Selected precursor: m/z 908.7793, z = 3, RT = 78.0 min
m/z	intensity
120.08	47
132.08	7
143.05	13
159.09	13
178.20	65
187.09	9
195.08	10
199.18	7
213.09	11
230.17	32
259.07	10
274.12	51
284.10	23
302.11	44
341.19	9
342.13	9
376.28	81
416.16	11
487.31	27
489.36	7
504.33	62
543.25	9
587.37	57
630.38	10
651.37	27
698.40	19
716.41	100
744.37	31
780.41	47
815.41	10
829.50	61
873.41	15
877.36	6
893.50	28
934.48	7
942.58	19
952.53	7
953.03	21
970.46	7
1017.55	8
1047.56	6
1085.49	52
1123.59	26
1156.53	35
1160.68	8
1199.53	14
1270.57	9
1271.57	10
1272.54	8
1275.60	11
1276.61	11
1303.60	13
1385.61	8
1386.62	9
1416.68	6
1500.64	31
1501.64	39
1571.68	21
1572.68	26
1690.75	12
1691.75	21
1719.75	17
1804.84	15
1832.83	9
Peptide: DWNPDEPRDFIDAFLIEM(+15.99)QK(+229.16)
Assignment confidence: very strong, 99%
PTMs: oxidation on M18 and a TMT 6/10/11-plex tag on K20
Precursor mass error: +2.1 ppm
Share of listed intensity explained: 63%
Backbone bonds with an ion: 11 of 19
From protein: Cytochrome P450 2J5 (Cyp2j5, O54749)
Residues: 268-287
Species: Mus musculus
Peak identities:
- 120.08: imm(F)
- 159.09: imm(W)
- 230.17: intact tag
- 274.12: a2
- 284.10: b2-H2O
- 302.11: b2
- 342.13: internal PDE
- 376.28: y1
- 416.16: b3
- 487.31: y2-NH3
- 504.33: y2
- 587.37: y3-CH4SO
- 651.37: y3
- 716.41: y4-CH4SO
- 744.37: internal PRDFID
- 780.41: y4
- 829.50: y5-CH4SO
- 893.50: y5
- 942.58: y6-CH4SO
- 1160.68: y8-CH4SO
- 1272.54: b10
- 1385.61: b11
- 1386.62: b11 isotope
- 1500.64: b12
- 1501.64: b12 isotope
- 1571.68: b13
- 1572.68: b13 isotope

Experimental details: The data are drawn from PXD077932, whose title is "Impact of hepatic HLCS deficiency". Organism(s): Mus musculus. The sample: run type: fraction series; material: liver; genotype: Hlcs floxed; time: 24 h fasted; tmt mix: eGFP-injected control and iCre-injected Hlcs liver knockout; fraction: 15. Protein cleavage by trypsin. Spectra from Orbitrap Fusion Lumos, fragmentation method HCD.